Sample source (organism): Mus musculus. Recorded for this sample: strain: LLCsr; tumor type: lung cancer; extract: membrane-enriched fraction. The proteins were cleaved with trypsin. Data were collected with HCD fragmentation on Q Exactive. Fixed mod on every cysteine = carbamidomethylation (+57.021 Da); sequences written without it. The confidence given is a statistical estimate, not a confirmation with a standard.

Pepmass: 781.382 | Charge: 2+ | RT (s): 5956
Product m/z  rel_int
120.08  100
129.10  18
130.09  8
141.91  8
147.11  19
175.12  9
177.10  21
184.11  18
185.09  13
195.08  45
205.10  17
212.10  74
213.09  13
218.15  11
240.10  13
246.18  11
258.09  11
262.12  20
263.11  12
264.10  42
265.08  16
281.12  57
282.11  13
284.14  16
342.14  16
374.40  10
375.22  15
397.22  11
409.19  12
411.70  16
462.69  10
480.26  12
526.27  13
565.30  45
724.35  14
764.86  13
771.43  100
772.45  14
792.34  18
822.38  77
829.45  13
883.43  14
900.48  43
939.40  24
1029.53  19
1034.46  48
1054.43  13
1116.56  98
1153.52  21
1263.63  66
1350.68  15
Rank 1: NPSFSEEPWLEVK
Certainty: very high
Mods: none
Theoretical neutral mass: 1560.7460 Da
Intensity explained: 57%
From protein: Nesprin-2 (Syne2, Q6ZWQ0)
Location: 2205-2217
Measured neutral mass: 1560.749 Da
Order not shown by the fragments: P8-L10
Fragment matches:
- immonium F, 120.08
- y1-H2O, 129.10
- y1-NH3, 130.09
- y1, 147.11
- a2, 184.11
- internal PS, 185.09
- b2-NH3, 195.08
- b2, 212.10
- y2, 246.18
- b3-H2O, 281.12
- b3-NH3, 282.11
- internal PW, 284.14
- y3, 375.22
- internal PWL, 397.22
- internal EPWL, 526.27
- y12^2+, 724.35
- y6, 771.43
- y7, 900.48
- y8, 1029.53
- y9, 1116.56
- y10, 1263.63
Likely also present: GFGFVDFNSEEDAK/2 at m/z 781.35, with b2 205.10, y2 218.15, b3 262.12, b4 409.19, y7 792.34, y8 939.40, y9 1054.43